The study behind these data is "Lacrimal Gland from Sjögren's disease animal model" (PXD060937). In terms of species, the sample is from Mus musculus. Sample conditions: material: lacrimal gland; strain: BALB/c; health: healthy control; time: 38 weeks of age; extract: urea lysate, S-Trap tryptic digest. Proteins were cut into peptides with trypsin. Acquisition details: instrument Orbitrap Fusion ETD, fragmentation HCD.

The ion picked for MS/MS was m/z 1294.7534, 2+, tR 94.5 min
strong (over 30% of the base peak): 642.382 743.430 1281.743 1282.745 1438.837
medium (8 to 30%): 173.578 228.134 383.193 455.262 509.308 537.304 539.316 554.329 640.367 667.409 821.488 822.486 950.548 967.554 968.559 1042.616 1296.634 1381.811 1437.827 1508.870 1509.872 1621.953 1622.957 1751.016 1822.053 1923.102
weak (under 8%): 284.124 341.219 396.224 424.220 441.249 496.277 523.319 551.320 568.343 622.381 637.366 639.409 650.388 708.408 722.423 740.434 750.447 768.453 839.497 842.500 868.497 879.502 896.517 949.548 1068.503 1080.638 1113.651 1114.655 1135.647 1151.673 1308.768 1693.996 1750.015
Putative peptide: VGGINLLTAGALAGVPAASLVTPADVIK - very high
Error: -1.0 ppm | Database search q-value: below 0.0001 | Precursor neutral mass: 2587.492 Da | Residues the ladder does not order: V1-N5, G14-V15, P16-A17, S19-L20, P23-K28
Fragment annotation:
IN internal: 228.134
PAD internal: 284.124
INL internal: 341.219
PADV internal: 383.193
b5-17: 424.220
b5: 441.249
PADVI internal: 496.277
b6-17: 537.304
PAASLV internal: 539.316
b6: 554.329
y6: 642.382
b7-17: 650.388
b7: 667.409
y7: 743.430
b8-18: 750.447
b8: 768.453
b9-18: 821.488
b9: 839.497
y8: 842.500
b10-17: 879.502
b10: 896.517
b11-18: 949.548
b11: 967.554
b11 M+1: 968.559
y10: 1042.616
b12: 1080.638
y11: 1113.651
y11 M+1: 1114.655
b13: 1151.673
y13: 1281.743
y13 M+1: 1282.745
y15: 1437.827
y15 M+1: 1438.837
y16: 1508.870
y16 M+1: 1509.872
y17: 1621.953
y19: 1750.015